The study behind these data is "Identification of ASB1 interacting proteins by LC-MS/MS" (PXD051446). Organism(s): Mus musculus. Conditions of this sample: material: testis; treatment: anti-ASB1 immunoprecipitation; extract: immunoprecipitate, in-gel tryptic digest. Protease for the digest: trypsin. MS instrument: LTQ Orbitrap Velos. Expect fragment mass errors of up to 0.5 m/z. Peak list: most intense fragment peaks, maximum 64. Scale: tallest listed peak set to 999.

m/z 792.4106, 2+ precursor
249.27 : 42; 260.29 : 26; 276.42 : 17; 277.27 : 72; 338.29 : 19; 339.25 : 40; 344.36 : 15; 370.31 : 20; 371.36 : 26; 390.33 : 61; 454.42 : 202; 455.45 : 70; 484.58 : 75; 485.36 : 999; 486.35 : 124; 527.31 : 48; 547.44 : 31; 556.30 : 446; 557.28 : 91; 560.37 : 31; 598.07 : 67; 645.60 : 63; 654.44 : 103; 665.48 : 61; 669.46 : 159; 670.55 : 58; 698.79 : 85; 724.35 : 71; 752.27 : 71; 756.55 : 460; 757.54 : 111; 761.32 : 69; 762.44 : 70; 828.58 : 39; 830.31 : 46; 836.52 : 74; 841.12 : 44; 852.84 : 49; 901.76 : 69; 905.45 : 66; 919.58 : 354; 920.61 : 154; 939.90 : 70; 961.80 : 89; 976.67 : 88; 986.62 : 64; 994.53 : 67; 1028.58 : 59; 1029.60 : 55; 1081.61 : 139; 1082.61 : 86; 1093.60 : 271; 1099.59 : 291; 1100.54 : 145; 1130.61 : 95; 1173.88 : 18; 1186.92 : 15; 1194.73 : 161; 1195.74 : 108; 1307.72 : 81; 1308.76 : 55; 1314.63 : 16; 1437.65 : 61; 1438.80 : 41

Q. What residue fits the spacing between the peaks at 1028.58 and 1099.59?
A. The two peaks differ by 71.01; this matches alanine (A), residue mass 71.04.

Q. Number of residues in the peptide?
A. 13 residues in total.

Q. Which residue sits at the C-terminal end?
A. Lysine, symbol K.

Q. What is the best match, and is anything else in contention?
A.
1. FELTC[+71.0371]YSLAPQIK (90%)

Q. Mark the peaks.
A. [(485.36, "y4"), (756.55, "y7"), (556.30, "y5"), (919.58, "y8"), (1099.59, "b9"), (1093.60, "y9"), (1194.73, "y10"), (669.46, "y6"), (920.61, "y8 M+1"), (1100.54, "b9 M+1"), (1081.61, "b9-H2O"), (486.35, "y4 M+1"), (757.54, "y7 M+1"), (1195.74, "y10 M+1"), (654.44, "y11²⁺"), (557.28, "y5 M+1"), (1082.61, "b9-H2O M+1"), (1307.72, "y11"), (277.27, "b2"), (598.07, "y10²⁺"), (1437.65, "b12"), (665.48, "b5"), (390.33, "b3"), (1028.58, "b8"), (670.55, "y6 M+1"), (1308.76, "y11 M+1"), (249.27, "a2"), (1438.80, "b12 M+1"), (547.44, "y9²⁺"), (371.36, "y3-NH3"), (260.29, "y2"), (370.31, "y3-H2O")]

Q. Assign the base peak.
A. m/z 485.36 is identified as y4, representing the last 4 residues (PQIK), charge 1+.